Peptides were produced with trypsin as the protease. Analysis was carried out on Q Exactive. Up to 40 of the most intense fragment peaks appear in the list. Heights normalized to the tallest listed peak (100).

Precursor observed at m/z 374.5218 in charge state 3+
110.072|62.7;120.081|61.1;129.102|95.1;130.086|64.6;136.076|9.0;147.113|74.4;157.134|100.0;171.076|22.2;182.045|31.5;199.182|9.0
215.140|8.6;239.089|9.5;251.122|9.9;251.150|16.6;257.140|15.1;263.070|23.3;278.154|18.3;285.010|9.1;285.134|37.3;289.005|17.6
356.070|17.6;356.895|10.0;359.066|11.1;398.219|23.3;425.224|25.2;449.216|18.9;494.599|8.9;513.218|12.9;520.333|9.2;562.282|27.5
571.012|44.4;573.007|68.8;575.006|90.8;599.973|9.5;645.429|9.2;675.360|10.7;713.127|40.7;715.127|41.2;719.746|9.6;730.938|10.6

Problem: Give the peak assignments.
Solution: 157.13: a2 | 129.10: y1-H2O | 147.11: y1 | 130.09: y1-NH3 | 110.07: imm H | 120.08: imm F | 562.28: y4 | 425.22: y3 | 398.22: LHF internal | 278.15: y2 | 513.22: DM[Oxidation]LH internal | 675.36: y5

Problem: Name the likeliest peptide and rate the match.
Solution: ALDM[Oxidation]LHFMK
Confidence: 0.99
Other possibilities: none in contention

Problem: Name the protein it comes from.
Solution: ABC transporter ATP-binding protein (FUT82_10525, A0A0B7GYV7, Treponema phagedenis), residues 110 to 118.

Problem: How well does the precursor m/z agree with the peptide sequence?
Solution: The theoretical m/z is 374.5209, which gives an error of +2.4 ppm.